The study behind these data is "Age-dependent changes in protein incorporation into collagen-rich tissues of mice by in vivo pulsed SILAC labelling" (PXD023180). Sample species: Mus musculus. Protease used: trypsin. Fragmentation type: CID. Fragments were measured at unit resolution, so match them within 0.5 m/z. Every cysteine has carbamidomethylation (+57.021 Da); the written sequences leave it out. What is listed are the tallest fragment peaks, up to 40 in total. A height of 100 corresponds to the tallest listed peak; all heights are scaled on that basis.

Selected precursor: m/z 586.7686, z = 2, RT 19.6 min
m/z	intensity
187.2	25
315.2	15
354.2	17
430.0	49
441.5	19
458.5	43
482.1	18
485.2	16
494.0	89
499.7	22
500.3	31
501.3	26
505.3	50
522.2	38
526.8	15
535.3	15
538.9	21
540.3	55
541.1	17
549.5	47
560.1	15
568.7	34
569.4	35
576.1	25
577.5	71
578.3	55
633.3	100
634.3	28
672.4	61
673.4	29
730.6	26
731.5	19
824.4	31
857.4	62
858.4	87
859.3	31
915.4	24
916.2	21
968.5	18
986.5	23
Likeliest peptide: GEAGPQGARGSEG 0.99
PTMs: none
Bonds covered: 7 of 12
Protein's organism: Mus musculus
Neutral mass: 1171.523 Da
Residues whose order the peaks leave open: G1-E2, P5-Q6, G7-A8, G10-S11, E12-G13
Fragment annotation:
187.2	25	b2
315.2	15	b4
354.2	17	unknown
430.0	49	y9²⁺
441.5	19	unknown
458.5	43	y10²⁺
482.1	18	unknown
485.2	16	unknown
494.0	89	y11²⁺
499.7	22	unknown
500.3	31	unknown
501.3	26	unknown
505.3	50	y5
522.2	38	b6-H2O
526.8	15	unknown
535.3	15	unknown
538.9	21	unknown
540.3	55	b6
541.1	17	unknown
549.5	47	unknown
560.1	15	unknown
568.7	34	unknown
569.4	35	unknown
576.1	25	unknown
577.5	71	precursor-H2O²⁺
578.3	55	unknown
633.3	100	y7
634.3	28	y7+i
672.4	61	unknown
673.4	29	unknown
730.6	26	unknown
731.5	19	unknown
824.4	31	b9
857.4	62	unknown
858.4	87	y9
859.3	31	y9+i
915.4	24	y10
916.2	21	unknown
968.5	18	b11
986.5	23	y11